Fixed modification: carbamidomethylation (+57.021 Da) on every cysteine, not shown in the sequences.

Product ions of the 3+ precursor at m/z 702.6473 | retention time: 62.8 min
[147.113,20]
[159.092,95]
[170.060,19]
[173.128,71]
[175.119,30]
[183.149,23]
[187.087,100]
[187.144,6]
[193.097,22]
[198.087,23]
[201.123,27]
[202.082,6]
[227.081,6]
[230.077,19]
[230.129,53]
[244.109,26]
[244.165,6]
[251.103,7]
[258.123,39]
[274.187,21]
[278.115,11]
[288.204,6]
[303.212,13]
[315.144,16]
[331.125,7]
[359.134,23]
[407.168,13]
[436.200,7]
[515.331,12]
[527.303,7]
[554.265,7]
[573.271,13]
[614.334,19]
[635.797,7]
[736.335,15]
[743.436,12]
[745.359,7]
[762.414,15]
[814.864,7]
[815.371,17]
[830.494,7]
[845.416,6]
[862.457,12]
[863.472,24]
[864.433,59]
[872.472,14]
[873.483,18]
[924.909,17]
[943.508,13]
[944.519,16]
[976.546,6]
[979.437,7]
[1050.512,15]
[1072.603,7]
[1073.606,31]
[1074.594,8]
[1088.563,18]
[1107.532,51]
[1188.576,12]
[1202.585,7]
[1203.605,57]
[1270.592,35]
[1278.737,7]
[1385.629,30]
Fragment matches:
m/z 147.113: y(1)
m/z 303.212: y(2)
m/z 527.303: y(4)
m/z 614.334: y(5)
m/z 864.433: y(7)
m/z 1050.512: y(8)
m/z 1107.532: y(9)
m/z 554.265: y(9)²⁺
m/z 1270.592: y(10)
m/z 635.797: y(10)²⁺
m/z 1385.629: y(11)
m/z 814.864: y(13)²⁺
m/z 924.909: y(15)²⁺
m/z 258.123: b(2)
m/z 315.144: b(3)
m/z 230.129: a(2)
m/z 278.115: int. GYG
m/z 359.134: int. GWD
m/z 407.168: int. WGY
m/z 159.092: imm W
Candidate peptides: {"AWGYGWDYGWYSSSHRK": 0.99}
Chemical formula: C100H124N26O26; Calculated monoisotopic mass: 2104.9180 Da; Precursor mass error: +1.0 ppm; Explained intensity: 40%; Measured neutral mass: 2104.920 Da

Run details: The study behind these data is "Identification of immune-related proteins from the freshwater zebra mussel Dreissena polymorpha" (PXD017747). Sample from Dreissena polymorpha. The protease used was trypsin. Spectrometer: Q Exactive HF.